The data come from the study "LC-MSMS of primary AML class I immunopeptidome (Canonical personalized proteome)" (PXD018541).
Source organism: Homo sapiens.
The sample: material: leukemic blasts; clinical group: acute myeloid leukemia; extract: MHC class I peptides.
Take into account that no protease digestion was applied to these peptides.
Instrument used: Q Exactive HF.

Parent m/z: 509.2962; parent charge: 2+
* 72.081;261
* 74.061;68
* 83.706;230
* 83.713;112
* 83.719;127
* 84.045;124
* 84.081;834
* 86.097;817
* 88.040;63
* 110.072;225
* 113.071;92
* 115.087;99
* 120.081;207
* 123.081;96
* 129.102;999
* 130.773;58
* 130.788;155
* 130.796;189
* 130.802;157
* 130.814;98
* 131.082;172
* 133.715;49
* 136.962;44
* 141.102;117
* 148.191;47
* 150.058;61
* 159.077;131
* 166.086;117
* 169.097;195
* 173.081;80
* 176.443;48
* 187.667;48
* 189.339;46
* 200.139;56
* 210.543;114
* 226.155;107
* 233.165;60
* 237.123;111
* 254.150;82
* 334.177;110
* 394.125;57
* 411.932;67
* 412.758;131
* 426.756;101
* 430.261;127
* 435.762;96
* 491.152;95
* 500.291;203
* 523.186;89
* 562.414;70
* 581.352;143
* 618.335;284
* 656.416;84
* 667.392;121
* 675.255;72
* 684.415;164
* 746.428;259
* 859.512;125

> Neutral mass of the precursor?
In daltons, 1016.578, from (m/z − 1.00728) × 2.

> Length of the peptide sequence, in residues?
Its length is 9 residues.

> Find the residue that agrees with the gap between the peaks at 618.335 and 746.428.
The spacing comes out at 128.093. That corresponds to lysine (K), residue mass 128.095.

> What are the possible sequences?
1. GTLKRQPAF: confident

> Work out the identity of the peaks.
T immonium at 74.06 | Q-NH3 immonium at 84.05 | K-NH3 immonium at 84.08 | L/I immonium at 86.10 | F immonium at 120.08 | a2 at 131.08 | b2 at 159.08 | y1 at 166.09 | y2 at 237.12 | b3-H2O at 254.15 | y3 at 334.18 | b8++ at 426.76 | y7++ at 430.26 | prec-H2O++ at 500.29 | y5 at 618.34 | a6 at 656.42 | b6-NH3 at 667.39 | b6 at 684.42 | y6 at 746.43 | y7 at 859.51

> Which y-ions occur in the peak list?
y1, y2, y3, y5, y6 and y7.

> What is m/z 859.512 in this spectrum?
That's y7 at m/z 859.512, in other words the last 7 residues (LKRQPAF), charge 1+.

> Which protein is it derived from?
Protein C-ets-2 (ETS2, P15036), residues 21 to 29.